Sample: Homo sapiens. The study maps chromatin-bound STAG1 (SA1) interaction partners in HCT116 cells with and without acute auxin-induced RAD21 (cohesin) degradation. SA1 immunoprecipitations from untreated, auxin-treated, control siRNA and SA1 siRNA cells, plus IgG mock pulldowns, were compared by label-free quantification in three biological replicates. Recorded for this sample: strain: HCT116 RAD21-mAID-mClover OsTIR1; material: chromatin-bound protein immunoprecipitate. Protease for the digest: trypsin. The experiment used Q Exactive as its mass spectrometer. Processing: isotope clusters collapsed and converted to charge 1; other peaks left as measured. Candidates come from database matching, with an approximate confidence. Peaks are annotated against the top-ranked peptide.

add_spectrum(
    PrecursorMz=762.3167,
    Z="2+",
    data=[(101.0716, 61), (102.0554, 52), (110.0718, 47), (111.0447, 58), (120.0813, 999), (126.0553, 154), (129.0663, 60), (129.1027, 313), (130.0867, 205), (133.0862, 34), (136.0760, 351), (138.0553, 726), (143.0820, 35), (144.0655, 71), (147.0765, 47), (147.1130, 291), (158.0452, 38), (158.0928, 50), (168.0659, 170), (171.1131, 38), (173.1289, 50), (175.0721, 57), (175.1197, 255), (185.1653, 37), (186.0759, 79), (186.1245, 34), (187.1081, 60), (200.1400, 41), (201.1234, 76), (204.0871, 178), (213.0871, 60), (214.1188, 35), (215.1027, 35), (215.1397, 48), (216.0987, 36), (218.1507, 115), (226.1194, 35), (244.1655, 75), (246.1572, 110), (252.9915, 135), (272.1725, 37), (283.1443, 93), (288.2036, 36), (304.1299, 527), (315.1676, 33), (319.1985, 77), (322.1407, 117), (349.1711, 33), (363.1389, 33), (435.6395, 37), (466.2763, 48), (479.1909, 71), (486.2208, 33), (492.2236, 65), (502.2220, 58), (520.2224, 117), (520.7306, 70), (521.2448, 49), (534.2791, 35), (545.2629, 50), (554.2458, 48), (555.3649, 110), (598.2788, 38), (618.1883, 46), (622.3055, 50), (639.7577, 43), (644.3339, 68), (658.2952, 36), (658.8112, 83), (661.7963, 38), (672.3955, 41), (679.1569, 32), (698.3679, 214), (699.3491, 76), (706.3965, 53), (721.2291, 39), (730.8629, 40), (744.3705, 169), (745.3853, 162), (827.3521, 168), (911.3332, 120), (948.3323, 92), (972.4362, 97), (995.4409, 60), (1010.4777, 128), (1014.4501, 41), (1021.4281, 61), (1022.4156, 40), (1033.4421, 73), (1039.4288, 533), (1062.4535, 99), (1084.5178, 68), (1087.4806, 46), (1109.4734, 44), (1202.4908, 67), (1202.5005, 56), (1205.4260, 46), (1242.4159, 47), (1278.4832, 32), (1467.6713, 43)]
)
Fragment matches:
| m/z | ion |
|---|---|
| 147.1130 | y1+ |
| 218.1507 | y2+ |
| 319.1985 | y3+ |
| 598.2788 | y5+ |
| 827.3521 | y8+ |
| 1039.4288 | y10+ |
| 520.2224 | y10++ |
| 1202.4908 | y11+ |
| 175.0721 | b2+ |
| 322.1407 | b3+ |
| 1205.4260 | b11+ |
| 129.1027 | y1-H2O+ |
| 130.0867 | y1-NH3+ |
| 200.1400 | y2-H2O+ |
| 201.1234 | y2-NH3+ |
| 1021.4281 | y10-H2O+ |
| 1022.4156 | y10-NH3+ |
| 304.1299 | b3-H2O+ |
| 147.0765 | a2+ |
| 101.0716 | immonium Q |
| 120.0813 | immonium F |
| 136.0760 | immonium Y |
Top hit: SSFYPDGGDQETAK and a sodium ion in place of a proton (+21.982 Da), position not fixed by the fragments
Confidence: highly likely
Organism: Homo sapiens | Observed mass: 1522.619 Da